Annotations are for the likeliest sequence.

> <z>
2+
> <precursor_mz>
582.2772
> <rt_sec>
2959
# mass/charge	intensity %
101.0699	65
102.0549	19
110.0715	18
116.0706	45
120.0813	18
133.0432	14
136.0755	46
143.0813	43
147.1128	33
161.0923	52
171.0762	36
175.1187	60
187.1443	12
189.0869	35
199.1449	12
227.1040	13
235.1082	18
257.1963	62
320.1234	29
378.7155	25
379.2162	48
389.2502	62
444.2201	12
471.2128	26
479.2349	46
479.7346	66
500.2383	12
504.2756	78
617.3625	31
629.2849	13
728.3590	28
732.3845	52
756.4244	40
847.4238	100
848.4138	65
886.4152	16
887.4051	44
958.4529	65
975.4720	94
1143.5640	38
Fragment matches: {"175.12": "y(1)", "389.25": "y(3)", "504.28": "y(4)", "617.36": "y(5)", "732.38": "y(6)", "847.42": "y(7)", "975.47": "y(8)", "189.09": "b(2)", "958.45": "y(8)-NH3", "479.23": "y(8)-H2O++", "171.08": "b(2)-H2O", "161.09": "a(2)", "101.07": "Imm-Q"}
Candidate peptides: {"STQDDLDTLR": "strong"}
Modifications: none; Monoisotopic mass: 1162.5466 Da; Mass error: -5.8 ppm; Explained intensity: 49%; Bonds covered: 7 of 9; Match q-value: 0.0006; Measured neutral mass: 1162.540 Da; Residues the ladder does not order: S1-T2, T8-L9

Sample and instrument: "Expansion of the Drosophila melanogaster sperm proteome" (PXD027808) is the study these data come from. The sample derives from Drosophila melanogaster. Sample conditions: strain: w1118; material: sperm from seminal vesicles; time: 7 days old; medium: cornmeal medium. The digest was prepared with trypsin. Spectrometer: Q Exactive.